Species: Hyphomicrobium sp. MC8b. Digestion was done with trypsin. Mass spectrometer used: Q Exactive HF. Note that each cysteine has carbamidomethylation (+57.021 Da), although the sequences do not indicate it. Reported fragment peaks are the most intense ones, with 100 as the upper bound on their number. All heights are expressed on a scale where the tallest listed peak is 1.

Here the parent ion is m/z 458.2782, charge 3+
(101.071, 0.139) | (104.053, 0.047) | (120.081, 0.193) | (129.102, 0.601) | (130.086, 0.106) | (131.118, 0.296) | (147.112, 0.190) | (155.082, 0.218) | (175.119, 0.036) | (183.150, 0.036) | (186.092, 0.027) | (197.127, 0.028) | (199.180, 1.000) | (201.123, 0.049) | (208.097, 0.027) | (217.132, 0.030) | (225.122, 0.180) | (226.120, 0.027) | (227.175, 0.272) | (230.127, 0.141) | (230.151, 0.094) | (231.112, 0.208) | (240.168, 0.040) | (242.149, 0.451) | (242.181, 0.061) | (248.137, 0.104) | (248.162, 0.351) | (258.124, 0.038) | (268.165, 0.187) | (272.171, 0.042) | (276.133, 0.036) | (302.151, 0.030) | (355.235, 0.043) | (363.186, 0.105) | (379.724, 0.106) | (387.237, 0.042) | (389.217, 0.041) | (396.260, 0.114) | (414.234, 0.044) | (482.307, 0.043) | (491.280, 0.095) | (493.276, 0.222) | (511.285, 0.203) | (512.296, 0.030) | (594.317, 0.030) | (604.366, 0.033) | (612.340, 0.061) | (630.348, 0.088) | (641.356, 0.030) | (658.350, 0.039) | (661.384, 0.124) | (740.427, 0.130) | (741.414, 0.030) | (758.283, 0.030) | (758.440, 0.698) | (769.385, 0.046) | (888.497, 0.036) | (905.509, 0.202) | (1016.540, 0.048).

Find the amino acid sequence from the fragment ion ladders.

For the precursor at m/z 458.2782 in charge state 3+, the neutral mass is 1371.813 Da.

Take water plus a proton (19.018) as the start and read the y series from the C-terminus:
y1 147.112: +128.094 = K
y2 248.162: +101.050 = T
y3 363.186: +115.024 = D
y4 491.280: +128.094 = K
y5 604.366: +113.086 = L/I
y6 661.384: +57.018 = G
y7 758.440: +97.056 = P
y8 905.509: +147.069 = F
Subtracting the last y ion from MH+: 467.31 = residues left unassigned

Combined: <gap 467.31>FPGLKDTK. These steps give only the mass of each gap. L stands for leucine or isoleucine, which have the same mass.

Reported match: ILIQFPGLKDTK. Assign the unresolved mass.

- ILIQ: calculated 467.311, observed 467.31
Calculated mass 1371.813 Da; observed 1371.813 Da.

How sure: 99%
Matched peaks:
- imm Q, 101.071
- imm F, 120.081
- y1-H2O, 129.102
- y1-NH3, 130.086
- y1, 147.112
- internal-PG, 155.082
- a2, 199.180
- b2, 227.175
- y2-H2O, 230.151
- internal-IQ, 242.149
- internal-QF-CO, 248.137
- y2, 248.162
- internal-PGL, 268.165
- internal-QF, 276.133
- internal-FPG, 302.151
- internal-LIQ, 355.235
- y3, 363.186
- y7^2, 379.724
- internal-IQF, 389.217
- internal-PGLK, 396.260
- internal-GLKD, 414.234
- y4, 491.280
- internal-PGLKD, 511.285
- y5, 604.366
- y6, 661.384
- y7-H2O, 740.427
- y7-NH3, 741.414
- y7, 758.440
- y8, 905.509
- y9-NH3, 1016.540